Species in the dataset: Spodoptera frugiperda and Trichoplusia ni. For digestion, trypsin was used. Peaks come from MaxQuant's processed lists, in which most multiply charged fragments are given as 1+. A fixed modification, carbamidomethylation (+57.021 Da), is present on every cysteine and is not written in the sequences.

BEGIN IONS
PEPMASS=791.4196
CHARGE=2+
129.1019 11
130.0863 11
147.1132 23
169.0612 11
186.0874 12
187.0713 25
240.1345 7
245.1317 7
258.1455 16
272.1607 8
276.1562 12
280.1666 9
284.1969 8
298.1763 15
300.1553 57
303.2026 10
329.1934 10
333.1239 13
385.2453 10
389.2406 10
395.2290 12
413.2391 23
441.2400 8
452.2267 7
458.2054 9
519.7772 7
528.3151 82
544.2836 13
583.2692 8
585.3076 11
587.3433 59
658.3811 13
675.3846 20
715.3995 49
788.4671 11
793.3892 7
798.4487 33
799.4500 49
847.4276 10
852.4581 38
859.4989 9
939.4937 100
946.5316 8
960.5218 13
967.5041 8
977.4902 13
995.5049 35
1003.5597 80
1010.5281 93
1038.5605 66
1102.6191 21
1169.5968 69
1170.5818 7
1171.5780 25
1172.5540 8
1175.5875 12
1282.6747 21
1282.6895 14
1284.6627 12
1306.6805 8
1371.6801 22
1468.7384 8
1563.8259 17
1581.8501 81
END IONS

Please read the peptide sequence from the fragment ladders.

The precursor ion (m/z 791.4196, charge 2+) has a neutral mass of 1580.825 Da.

Here is the y series, read from the C-terminus and starting from water plus a proton (19.018):
y1 147.1132: +128.0954 = K
y2 276.1562: +129.0430 = E
y3 389.2406: +113.0844 = L/I
y5 587.3433: +198.1027 = possibly P + T
y6 658.3811: +71.0378 = A
y7 715.3995: +57.0184 = G
y8 852.4581: +137.0586 = H
y9 939.4937: +87.0356 = S
y10 1038.5605: +99.0668 = V
y11 1169.5968: +131.0363 = M
y12 1282.6895: +113.0927 = L/I
MH+ minus the last y ion: 299.14 = a gap, left open

Take a proton (1.007) as the start and read the b series from the N-terminus:
b(n) 187.0713: +186.0640 = possibly W, or A + D, or E + G
b(n) 300.1553: +113.0840 = L/I
b(n) 413.2391: +113.0838 = L/I
b(n) 544.2836: +131.0445 = M
b(n) 995.5049: +451.2213 = a gap, left open
b(n) 1306.6805: +311.1756 = a gap, left open
Whole peptide (MH+, less water) minus the last b ion: 257.14 = possibly E + K, or R + T

Together the steps give [186.0640 Da]LLMVSHGA[198.1027 Da]LEK, with each open stretch written as its mass. L = Leu or Ile.

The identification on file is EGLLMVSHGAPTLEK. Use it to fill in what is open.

186.0640 = EG (calculated 186.064)
198.1027 = PT (calculated 198.100)
Whole peptide: calculated 1580.823 Da, measured 1580.825.

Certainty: confident, 99%
Peak labels: {"y9": 939.4937, "y11": 1169.5968, "y10": 1038.5605, "y5": 587.3433, "b3": 300.1553, "y7": 715.3995, "y8": 852.4581, "b10": 995.5049, "b2": 187.0713, "b4": 413.2391, "y1": 147.1132, "y2-H2O": 258.1455, "y12": 1282.6895, "b5": 544.2836, "y6": 658.3811, "b10-H2O": 977.4902, "b12-H2O": 1175.5875, "b4-H2O": 395.2290, "y2": 276.1562, "y1-NH3": 130.0863, "y11^2": 585.3076, "y1-H2O": 129.1019, "b2-H2O": 169.0612, "a4": 385.2453, "y3": 389.2406, "internal-GLL": 284.1969, "a10": 967.5041, "a3": 272.1607, "b13": 1306.6805, "internal-LM": 245.1317, "y10^2": 519.7772}